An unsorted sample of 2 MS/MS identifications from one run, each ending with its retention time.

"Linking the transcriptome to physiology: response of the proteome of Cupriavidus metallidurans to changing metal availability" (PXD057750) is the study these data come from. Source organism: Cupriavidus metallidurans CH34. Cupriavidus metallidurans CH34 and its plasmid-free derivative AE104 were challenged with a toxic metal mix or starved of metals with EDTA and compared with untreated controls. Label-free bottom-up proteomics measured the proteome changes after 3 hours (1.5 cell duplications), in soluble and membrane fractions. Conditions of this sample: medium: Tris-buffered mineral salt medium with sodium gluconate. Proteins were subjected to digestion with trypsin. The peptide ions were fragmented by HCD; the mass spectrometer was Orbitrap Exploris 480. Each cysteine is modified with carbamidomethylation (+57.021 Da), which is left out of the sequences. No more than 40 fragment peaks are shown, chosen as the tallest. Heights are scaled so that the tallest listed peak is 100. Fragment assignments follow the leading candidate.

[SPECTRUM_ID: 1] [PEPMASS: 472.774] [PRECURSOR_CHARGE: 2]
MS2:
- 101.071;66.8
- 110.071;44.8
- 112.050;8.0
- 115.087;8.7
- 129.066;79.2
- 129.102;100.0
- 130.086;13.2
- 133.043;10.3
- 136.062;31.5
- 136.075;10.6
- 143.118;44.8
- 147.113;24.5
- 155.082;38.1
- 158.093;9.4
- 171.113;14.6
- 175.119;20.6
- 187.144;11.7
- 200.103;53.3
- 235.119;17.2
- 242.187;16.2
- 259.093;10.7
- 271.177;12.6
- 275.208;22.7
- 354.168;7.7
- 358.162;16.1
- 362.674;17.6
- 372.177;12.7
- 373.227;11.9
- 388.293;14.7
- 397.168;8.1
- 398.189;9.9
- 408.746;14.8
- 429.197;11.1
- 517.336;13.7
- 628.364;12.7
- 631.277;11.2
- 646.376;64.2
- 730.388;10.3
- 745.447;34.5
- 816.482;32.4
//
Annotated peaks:
147.113	y1
275.208	y2
388.293	y3
517.336	y4
646.376	y5
745.447	y6
373.227	y6(2+)
816.482	y7
408.746	y7(2+)
129.066	b2
200.103	b3
129.102	y1-H2O
130.086	y1-NH3
628.364	y5-H2O
101.071	a2
143.118	AV-CO internal
171.113	AV internal
242.187	LK internal
259.093	EE internal
354.168	EEL-H2O internal
358.162	VEE internal
372.177	EEL internal
429.197	AVEE internal
Peptide matches:
- GAAVEELKK [high, 99%]
Elution time: 33.9 minutes

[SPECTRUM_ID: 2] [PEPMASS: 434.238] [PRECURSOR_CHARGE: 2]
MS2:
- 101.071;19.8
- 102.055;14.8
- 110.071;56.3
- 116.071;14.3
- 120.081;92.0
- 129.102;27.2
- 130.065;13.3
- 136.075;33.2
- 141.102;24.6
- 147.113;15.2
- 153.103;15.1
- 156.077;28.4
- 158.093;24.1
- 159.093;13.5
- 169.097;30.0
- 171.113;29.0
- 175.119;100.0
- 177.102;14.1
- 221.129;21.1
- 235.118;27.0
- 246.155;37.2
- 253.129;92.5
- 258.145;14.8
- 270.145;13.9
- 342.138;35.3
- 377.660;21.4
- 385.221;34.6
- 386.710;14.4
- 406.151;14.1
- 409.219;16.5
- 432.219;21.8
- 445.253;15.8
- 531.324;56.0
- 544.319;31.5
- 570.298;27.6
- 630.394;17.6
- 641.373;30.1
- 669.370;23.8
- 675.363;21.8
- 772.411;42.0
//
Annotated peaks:
156.077	y1
253.129	y2
669.370	y6
270.145	b3
235.118	y2-H2O
171.113	a2
110.071	Imm-H
120.081	Imm-F
Peptide matches:
- TPAVFVPH [fairly high, 95%]
Elution time: 56.4 minutes